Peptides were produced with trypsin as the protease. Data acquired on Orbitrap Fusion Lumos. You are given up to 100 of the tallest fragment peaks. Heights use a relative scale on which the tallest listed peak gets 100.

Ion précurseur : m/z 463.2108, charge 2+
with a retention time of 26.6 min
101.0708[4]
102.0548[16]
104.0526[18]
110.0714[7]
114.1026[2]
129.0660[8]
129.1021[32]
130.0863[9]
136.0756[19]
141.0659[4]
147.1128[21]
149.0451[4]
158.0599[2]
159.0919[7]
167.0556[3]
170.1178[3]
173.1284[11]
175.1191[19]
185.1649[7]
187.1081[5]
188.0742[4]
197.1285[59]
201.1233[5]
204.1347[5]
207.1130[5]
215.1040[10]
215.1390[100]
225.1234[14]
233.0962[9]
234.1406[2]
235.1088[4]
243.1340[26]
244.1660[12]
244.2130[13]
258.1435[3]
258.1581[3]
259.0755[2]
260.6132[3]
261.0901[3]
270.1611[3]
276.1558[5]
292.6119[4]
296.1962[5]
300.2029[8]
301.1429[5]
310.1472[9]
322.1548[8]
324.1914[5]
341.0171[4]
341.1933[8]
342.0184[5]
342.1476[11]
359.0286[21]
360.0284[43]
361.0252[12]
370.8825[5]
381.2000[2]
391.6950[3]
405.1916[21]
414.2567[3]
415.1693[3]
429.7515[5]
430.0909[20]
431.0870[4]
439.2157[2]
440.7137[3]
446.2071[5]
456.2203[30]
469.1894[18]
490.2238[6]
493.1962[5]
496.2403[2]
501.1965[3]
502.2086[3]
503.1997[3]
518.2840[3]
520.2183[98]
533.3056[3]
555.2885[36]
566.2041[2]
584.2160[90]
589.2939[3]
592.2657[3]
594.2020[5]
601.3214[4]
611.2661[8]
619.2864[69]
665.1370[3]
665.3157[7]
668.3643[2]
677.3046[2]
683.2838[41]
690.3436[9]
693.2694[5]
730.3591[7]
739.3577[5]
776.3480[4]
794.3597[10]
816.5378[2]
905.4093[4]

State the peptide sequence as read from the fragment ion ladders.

Precursor record: m/z 463.2108 | charge 2+ | neutral mass 924.407 Da.

y ladder from the C-terminus, baseline water + proton = 19.018:
y1 175.1191: +156.1013 = R
y2 322.1548: +147.0357 = M(+15.99)
y3 469.1894: +147.0346 = M(+15.99)
y4 584.2160: +115.0266 = D
y5 683.2838: +99.0678 = V
Spacing between the final y ion and MH+: 242.13 = a gap that may be E + L/I, or K + N (this step gives no order)

Putting the steps together: {242.13}VDM[+15.9949]M[+15.9949]R. This is not a full sequence.

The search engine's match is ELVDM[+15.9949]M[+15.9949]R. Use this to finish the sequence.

242.13: EL, 242.127 by calculation
Its calculated mass is 924.404 Da, and the precursor gives 924.407.

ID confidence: firm
Peak labels: 102.0548: a1 | 104.0526: imm M | 175.1191: y1 | 215.1390: a2 | 225.1234: b2-H2O | 243.1340: b2 | 258.1581: y2-CH4SO | 260.6132: y4-CH4SO++ | 292.6119: y4++ | 310.1472: y5-CH4SO++ | 322.1548: y2 | 324.1914: b3-H2O | 342.1476: y5++ | 405.1916: y3-CH4SO | 439.2157: b4-H2O | 469.1894: y3 | 520.2183: y4-CH4SO | 566.2041: y4-H2O | 584.2160: y4 | 619.2864: y5-CH4SO | 683.2838: y5